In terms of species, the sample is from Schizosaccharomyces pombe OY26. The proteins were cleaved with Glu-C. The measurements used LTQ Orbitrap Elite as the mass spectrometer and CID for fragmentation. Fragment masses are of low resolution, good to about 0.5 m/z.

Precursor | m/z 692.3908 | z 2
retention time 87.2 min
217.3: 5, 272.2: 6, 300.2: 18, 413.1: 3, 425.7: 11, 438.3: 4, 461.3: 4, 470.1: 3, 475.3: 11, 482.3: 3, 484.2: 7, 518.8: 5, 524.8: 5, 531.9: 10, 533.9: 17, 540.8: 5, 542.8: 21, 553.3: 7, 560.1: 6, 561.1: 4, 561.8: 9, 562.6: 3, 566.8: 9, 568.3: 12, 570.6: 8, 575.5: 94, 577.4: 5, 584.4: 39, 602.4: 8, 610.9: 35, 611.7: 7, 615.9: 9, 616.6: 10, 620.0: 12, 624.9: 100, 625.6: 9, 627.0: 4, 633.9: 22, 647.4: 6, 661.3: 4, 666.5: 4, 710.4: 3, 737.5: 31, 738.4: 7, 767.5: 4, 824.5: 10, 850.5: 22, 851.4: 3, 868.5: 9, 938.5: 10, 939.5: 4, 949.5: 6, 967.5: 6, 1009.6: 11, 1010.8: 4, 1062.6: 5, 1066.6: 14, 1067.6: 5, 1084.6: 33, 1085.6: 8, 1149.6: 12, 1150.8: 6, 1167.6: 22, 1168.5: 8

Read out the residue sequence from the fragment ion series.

The precursor's neutral mass is 1382.767 Da, given m/z 692.3908 and charge 2+.

The y-ion series, read from the C-terminus, with a start of 19.018 (water plus a proton):
y2 217.3: +198.3 = a gap that fits P + T, or V + V (order open)
y? 647.4: +430.1 = a stretch of undetermined residues
y? 1084.6: +437.2 = a stretch of undetermined residues
Delta mass, final y ion to intact peptide (MH+): 299.2 = a gap that fits L/I + W (order open)

b ladder (N-terminus first), start = proton (1.007):
b2 300.2: +299.2 = a gap that fits L/I + W (order open)
b4 553.3: +253.1 = a gap that fits P + R (order open)
b5 666.5: +113.2 = L/I
b6 737.5: +71.0 = A
b7 824.5: +87.0 = S
b8 938.5: +114.0 = N
b9 1009.6: +71.1 = A
b10 1066.6: +57.0 = G
b11 1167.6: +101.0 = T
The whole peptide (MH+ - H2O) lies 198.2 above the last b ion, matching a gap that fits P + T, or V + V (order open)

What the steps support is <gap 299.2><gap 253.1>LASNAGT<gap 198.3>; they leave the rest open. Read L as L or I.

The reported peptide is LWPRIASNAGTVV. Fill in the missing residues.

299.2 Da is LW, whose residues add up to 299.163.
253.1 Da is PR, whose residues add up to 253.154.
198.3 Da is VV, whose residues add up to 198.137.
Total: 1382.767 Da calculated, 1382.767 Da from the precursor.

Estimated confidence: firm, 99%
Ions assigned: 217.3 y2; 647.4 y7; 1084.6 y11; 542.8 y11²⁺; 300.2 b2; 553.3 b4; 666.5 b5; 737.5 b6; 824.5 b7; 938.5 b8; 1009.6 b9; 1066.6 b10; 1167.6 b11; 584.4 b11²⁺; 633.9 b12²⁺; 1149.6 b11-H2O; 575.5 b11-H2O²⁺; 624.9 b12-H2O²⁺; 272.2 a2; 533.9 b10²⁺ or y11-H2O²⁺; 738.4 b6+i; 939.5 b8+i; 1010.8 b9+i; 1085.6 y11+i; 1168.5 b11+i